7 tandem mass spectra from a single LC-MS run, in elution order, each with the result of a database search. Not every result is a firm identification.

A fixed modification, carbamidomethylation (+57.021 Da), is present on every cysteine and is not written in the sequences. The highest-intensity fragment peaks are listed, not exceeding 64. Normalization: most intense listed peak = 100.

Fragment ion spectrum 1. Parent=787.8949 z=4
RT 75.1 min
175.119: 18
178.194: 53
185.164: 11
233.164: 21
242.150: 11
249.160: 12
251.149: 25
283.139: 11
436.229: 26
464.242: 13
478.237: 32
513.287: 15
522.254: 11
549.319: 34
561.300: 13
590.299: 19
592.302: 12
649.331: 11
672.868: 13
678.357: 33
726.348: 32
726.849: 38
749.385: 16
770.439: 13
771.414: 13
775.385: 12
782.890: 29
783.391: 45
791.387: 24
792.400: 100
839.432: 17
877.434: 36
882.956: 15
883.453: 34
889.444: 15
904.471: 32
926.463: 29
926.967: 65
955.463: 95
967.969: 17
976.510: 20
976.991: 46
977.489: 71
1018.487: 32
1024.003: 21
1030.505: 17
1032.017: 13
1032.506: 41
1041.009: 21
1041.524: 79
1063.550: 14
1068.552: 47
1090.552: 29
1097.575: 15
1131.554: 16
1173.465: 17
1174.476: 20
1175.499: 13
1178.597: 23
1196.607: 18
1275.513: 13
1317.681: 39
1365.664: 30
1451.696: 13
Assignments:
m/z 561.300: y4
m/z 791.387: y6 +TE
m/z 904.471: y7 +L
m/z 1041.524: y8 +H
m/z 1178.597: y9 +H
m/z 1451.696: y12 +ASD
m/z 726.348: y12^2
m/z 782.890: y13^2 +L
m/z 522.254: y13^3
m/z 839.432: y14^2 +L
m/z 882.956: y15^2 +S
m/z 926.463: y16^2 +S
m/z 976.991: y17^2 +T
m/z 1041.009: y18^2 +Q
m/z 1097.575: y19^2 +L
m/z 251.149: b2 +HL
m/z 436.229: b4 +GQ
m/z 549.319: b5 +I
m/z 678.357: b6 +E
m/z 792.400: b7 +N
m/z 955.463: b8 +Y
m/z 478.237: b8^2
m/z 1068.552: b9 +L
m/z 1196.607: b10 +Q
m/z 649.331: b11^2 +T
m/z 967.969: y17-H2O^2
m/z 1032.017: y18-H2O^2
m/z 1032.506: y18-NH3^2
m/z 775.385: b7-NH3
m/z 590.299: b10-NH3^2
m/z 977.489: b18-NH3^2
m/z 783.391: p-H2O^4
m/z 242.150: internal QI
m/z 726.849: y12^2 iso1
Peptide matches:
1. HLGQIENYLQTSSLLASDHHLTEEERK [0.99]
PTMs: none
Formula: C135H214N40O47
Monoisotopic mass: 3147.5585 Da
Error: -2.5 ppm

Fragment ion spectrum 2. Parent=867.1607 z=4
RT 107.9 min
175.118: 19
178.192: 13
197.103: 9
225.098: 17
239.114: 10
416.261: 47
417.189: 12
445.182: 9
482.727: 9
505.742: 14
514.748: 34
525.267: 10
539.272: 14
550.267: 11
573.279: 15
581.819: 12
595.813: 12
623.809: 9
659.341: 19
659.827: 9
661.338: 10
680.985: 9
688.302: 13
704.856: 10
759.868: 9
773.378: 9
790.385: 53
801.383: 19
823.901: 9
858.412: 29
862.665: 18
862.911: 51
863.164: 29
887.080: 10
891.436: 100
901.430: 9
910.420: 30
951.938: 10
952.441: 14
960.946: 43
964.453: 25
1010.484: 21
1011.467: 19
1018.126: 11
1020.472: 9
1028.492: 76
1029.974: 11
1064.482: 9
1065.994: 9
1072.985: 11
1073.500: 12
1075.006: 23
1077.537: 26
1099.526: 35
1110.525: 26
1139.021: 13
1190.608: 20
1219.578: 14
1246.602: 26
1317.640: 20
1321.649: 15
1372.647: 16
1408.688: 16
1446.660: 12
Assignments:
m/z 175.118: y1 +R
m/z 416.261: y3 +LQ
m/z 659.341: y5 +QD
m/z 790.385: y6 +M
m/z 891.436: y7 +T
m/z 1028.492: y8 +H
m/z 514.748: y8^2
m/z 1099.526: y9 +A
m/z 550.267: y9^2
m/z 1246.602: y10 +F
m/z 623.809: y10^2
m/z 1317.640: y11 +A
m/z 1446.660: y12 +E
m/z 910.420: y17^2
m/z 960.946: y18^2 +T
m/z 1072.985: y20^2 +SH
m/z 445.182: b4
m/z 573.279: b5 +K
m/z 688.302: b6 +D
m/z 801.383: b7 +L
m/z 964.453: b8 +Y
m/z 482.727: b8^2
m/z 1077.537: b9 +I
m/z 539.272: b9^2
m/z 1190.608: b10 +L
m/z 595.813: b10^2
m/z 1321.649: b11 +M
m/z 661.338: b11^2
m/z 1408.688: b12 +S
m/z 704.856: b12^2
m/z 773.378: b13^2 +H
m/z 823.901: b14^2 +T
m/z 1010.484: b19^2
m/z 1075.006: b20^2 +E
m/z 1110.525: b21^2 +A
m/z 1219.578: b23^2 +FA
m/z 1011.467: y8-NH3
m/z 505.742: y8-H2O^2
m/z 901.430: y17-H2O^2
m/z 951.938: y18-H2O^2
m/z 952.441: y18-NH3^2
m/z 1020.472: y19-H2O^2
m/z 1064.482: y20-NH3^2
m/z 858.412: b15-H2O^2
m/z 1065.994: b20-H2O^2
m/z 417.189: a4
m/z 862.665: p-H2O^4
m/z 862.911: p-NH3^4
m/z 197.103: internal SH-CO
m/z 225.098: internal SH
m/z 239.114: internal HT
m/z 863.164: p-NH3^4 iso1
Peptide matches:
1. YGSHKDLYILMSHTSGSAAEAFAHTMQDLQR [0.99]
PTMs: none
Formula: C150H229N43O48S2
Monoisotopic mass: 3464.6242 Da
Error: -3.0 ppm

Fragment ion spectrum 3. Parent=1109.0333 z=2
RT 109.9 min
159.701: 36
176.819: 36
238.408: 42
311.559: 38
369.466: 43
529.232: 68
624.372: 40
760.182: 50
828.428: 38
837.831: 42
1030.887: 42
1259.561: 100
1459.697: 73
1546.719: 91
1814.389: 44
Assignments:
m/z 529.232: y4
m/z 1259.561: y10
m/z 1459.697: y12 +SL
m/z 1546.719: y13 +S
Peptide matches:
1. LTDLDLSSLCSLEQLHCGR [0.60]

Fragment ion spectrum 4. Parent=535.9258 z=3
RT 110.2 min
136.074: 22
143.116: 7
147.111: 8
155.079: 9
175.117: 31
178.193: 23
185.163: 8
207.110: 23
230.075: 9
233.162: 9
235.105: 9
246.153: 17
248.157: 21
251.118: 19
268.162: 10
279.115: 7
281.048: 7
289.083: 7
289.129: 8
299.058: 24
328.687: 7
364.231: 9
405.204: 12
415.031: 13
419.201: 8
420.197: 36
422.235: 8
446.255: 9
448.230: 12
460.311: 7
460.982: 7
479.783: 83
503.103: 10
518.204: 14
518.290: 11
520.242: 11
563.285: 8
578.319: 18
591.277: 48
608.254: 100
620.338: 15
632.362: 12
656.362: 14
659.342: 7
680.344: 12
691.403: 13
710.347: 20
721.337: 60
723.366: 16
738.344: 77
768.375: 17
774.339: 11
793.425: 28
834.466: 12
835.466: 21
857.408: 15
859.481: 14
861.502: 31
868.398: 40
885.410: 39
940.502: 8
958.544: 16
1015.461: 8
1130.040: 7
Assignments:
m/z 175.117: y1 +R
m/z 448.230: y3 +CL
m/z 608.254: y4 +C
m/z 721.337: y5 +L
m/z 868.398: y6 +F
m/z 1015.461: y7 +F
m/z 419.201: b3 +RFD
m/z 520.242: b4 +T
m/z 591.277: b5 +A
m/z 738.344: b6 +F
m/z 885.410: b7 +F
m/z 563.285: a5
m/z 710.347: a6
Peptide matches:
1. RFDTAFFLCCLR [0.99]
PTMs: only the fixed ones
Formula: C72H108N20O18S2
Monoisotopic mass: 1604.7592 Da
Error: -2.3 ppm
Another precursor seems to contribute: LLHPDFISYLTER/3 at m/z 535.29, with b3 364.231, y3 405.204, b6 723.366, y6 768.375

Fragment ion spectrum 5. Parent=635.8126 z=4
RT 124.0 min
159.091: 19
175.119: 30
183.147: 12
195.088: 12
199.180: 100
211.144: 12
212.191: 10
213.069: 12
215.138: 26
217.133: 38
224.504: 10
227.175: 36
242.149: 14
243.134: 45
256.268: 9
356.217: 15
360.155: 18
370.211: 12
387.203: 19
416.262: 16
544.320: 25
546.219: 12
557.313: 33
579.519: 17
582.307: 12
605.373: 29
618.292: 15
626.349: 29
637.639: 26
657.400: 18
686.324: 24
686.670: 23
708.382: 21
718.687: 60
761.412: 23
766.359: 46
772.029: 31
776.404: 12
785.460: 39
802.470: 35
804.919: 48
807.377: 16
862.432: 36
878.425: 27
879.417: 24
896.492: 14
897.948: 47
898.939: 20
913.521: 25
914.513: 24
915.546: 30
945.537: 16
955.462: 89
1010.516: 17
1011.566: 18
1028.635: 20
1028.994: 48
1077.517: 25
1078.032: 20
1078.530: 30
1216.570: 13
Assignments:
m/z 175.119: y1 +R
m/z 605.373: y5
m/z 626.349: y10^2
m/z 776.404: y12^2 +HY
m/z 804.919: y13^2 +G
m/z 862.432: y14^2 +D
m/z 897.948: y15^2 +A
m/z 955.462: y16^2 +D
m/z 1028.994: y17^2 +F
m/z 686.324: y17^3
m/z 1077.517: y18^2 +P
m/z 718.687: y18^3
m/z 772.029: y19^3 +C
m/z 227.175: b2 +IL
m/z 387.203: b3 +C
m/z 766.359: b13-H2O^2
m/z 199.180: a2
m/z 195.088: internal GH
m/z 360.155: internal PFD
m/z 546.219: internal PFDAD
Peptide matches:
1. ILCPFDADGHYFIDRDGLLFR [0.99]
PTMs: only the fixed ones
Formula: C117H170N30O32S
Monoisotopic mass: 2539.2318 Da
Error: -4.1 ppm

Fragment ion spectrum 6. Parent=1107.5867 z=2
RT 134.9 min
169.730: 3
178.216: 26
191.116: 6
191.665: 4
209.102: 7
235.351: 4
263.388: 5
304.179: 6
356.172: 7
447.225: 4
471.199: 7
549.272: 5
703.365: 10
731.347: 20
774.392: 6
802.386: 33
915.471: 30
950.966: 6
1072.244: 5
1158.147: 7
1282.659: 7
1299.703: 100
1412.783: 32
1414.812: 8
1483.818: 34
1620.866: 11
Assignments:
m/z 1299.703: y11
m/z 1412.783: y12 +L
m/z 1483.818: y13 +A
m/z 1620.866: y14 +H
m/z 447.225: b4
m/z 731.347: b6 +FH
m/z 802.386: b7 +A
m/z 915.471: b8 +L
m/z 1282.659: y11-NH3
m/z 191.116: a2
m/z 774.392: a7
m/z 209.102: internal HA
m/z 356.172: internal FHA
m/z 471.199: internal DFHA
Peptide matches:
1. AFLDFHALPYQVVEVNPVR [0.90]
PTMs: none
Formula: C105H156N26O27
Monoisotopic mass: 2213.1633 Da
Error: -2.0 ppm

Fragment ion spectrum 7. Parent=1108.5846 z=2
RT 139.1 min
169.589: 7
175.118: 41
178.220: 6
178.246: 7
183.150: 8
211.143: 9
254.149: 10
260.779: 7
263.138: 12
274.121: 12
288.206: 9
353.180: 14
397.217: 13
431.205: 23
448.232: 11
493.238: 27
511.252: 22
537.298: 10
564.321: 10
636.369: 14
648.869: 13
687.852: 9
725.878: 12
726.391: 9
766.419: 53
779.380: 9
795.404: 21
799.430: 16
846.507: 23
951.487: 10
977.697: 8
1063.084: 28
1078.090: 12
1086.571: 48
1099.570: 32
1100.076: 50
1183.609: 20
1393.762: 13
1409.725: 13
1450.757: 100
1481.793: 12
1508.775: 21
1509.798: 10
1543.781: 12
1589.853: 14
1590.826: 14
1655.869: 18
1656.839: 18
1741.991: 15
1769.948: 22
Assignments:
m/z 175.118: y1 +R
m/z 288.206: y2 +L
m/z 448.232: y3 +C
m/z 1183.609: y10
m/z 1450.757: y13 +PGL
m/z 725.878: y13^2
m/z 353.180: b3 +(pyro)-QQL
m/z 511.252: b5 +GT
m/z 766.419: b7 +VR
m/z 1409.725: b14
m/z 1508.775: b15 +V
m/z 1655.869: b16 +F
m/z 431.205: y3-NH3
m/z 1589.853: y14-NH3
m/z 795.404: y14-NH3^2
m/z 493.238: b5-H2O
m/z 537.298: b11-NH3^2
m/z 1099.570: p-H2O^2
m/z 1100.076: p-NH3^2
m/z 274.121: internal IC
Peptide matches:
1. (pyro)-QQLGTVRPGLGMTSVFICLR [0.99]
PTMs: cyclisation to pyroglutamate on the N-terminus
Formula: C97H162N28O27S2
Monoisotopic mass: 2215.1606 Da
Error: -2.7 ppm

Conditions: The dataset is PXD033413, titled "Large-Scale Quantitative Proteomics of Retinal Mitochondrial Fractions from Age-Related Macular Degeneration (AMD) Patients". The origin of the sample is Homo sapiens. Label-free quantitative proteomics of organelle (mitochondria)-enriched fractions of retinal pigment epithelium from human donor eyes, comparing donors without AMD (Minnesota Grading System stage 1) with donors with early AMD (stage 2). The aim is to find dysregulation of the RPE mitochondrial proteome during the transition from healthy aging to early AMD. Experimental condition: material: retinal pigment epithelium, organelle-enriched fraction; clinical group: early AMD (Minnesota Grading System stage 2). Protein digestion was performed with trypsin. MS used: Orbitrap Fusion Lumos.